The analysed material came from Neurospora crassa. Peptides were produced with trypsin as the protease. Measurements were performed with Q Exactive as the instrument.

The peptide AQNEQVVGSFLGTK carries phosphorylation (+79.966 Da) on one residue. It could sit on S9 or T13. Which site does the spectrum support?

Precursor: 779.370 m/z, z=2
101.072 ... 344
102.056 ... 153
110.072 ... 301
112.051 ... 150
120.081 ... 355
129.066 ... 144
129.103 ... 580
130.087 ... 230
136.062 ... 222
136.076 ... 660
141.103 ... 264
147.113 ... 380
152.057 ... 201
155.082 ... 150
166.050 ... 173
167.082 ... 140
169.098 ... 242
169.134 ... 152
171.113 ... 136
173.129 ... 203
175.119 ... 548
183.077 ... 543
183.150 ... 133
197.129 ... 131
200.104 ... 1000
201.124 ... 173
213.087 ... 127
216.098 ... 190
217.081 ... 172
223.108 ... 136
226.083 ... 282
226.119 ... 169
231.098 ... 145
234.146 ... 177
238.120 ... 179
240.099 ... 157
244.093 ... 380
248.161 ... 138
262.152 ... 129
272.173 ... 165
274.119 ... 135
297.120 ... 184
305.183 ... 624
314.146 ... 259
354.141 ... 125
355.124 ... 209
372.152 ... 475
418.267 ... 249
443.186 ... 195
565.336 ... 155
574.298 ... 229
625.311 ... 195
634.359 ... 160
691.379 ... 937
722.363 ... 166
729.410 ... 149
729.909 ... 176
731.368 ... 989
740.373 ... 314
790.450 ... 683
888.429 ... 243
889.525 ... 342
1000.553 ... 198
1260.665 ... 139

Placement on S9 fits y3 at 305.183, y4 at 418.267 and y5 at 565.336; placement on T13 does not. The modification is assigned to S9: AQNEQVVGS[Phospho]FLGTK.

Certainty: firm, 99%
Fragment ions: 101.072 (immonium Q) | 102.056 (immonium E) | 120.081 (immonium F) | 129.103 (y1-H2O) | 130.087 (y1-NH3) | 147.113 (y1) | 183.077 (b2-NH3) | 200.104 (b2) | 248.161 (y2) | 297.120 (b3-NH3) | 305.183 (y3) | 314.146 (b3) | 354.141 (int. QNE-H2O) | 372.152 (int. QNE) | 418.267 (y4) | 443.186 (b4) | 565.336 (y5) | 634.359 (y6-H3PO4) | 691.379 (y7-H3PO4) | 790.450 (y8-H3PO4) | 888.429 (y8) | 1260.665 (y12-H3PO4)